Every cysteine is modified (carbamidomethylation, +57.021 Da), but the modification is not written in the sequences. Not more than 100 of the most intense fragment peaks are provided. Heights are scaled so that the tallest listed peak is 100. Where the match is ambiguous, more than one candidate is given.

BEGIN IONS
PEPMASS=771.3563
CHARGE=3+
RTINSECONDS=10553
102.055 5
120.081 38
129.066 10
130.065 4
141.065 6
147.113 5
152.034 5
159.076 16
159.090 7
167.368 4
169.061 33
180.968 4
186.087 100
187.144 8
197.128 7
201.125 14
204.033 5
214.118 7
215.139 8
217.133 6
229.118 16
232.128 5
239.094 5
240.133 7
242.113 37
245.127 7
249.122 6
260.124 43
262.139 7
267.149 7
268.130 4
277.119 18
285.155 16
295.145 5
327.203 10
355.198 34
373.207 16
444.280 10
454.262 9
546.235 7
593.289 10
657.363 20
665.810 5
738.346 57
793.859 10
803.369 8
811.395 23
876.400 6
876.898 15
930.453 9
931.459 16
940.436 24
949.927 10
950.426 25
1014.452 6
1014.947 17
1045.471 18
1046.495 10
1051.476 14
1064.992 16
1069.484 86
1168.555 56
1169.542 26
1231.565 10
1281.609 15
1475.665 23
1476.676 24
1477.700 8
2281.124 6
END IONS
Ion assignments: 147.113 y1 | 657.363 y6 | 930.453 y9 | 1045.471 y10 | 1231.565 y11 | 1475.665 y13 | 738.346 y13^2+ | 876.400 y15^2+ | 949.927 y16^2+ | 1014.452 y17^2+ | 186.087 b2 | 285.155 b3 | 793.859 y14-18^2+ | 169.061 b2-17 | 267.149 b3-18 | 268.130 b3-17 | 546.235 int(PFWD) | 102.055 E immonium | 120.081 F immonium | 159.090 W immonium | 1476.676 y13 isotope
Proposed sequence: GQVEFFEPFWDSGEPRAGEK
ID confidence: 99%
Alternatives: -
PTMs: none | Formula: C106H146N26O33 | Calculated mass: 2311.0546 Da | Bonds covered: 10 of 19

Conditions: The sample is from Homo sapiens. Recorded for this sample: method: Q Exactive, LC-MS/MS. Protease for the digest: trypsin. The method of fragmentation was HCD.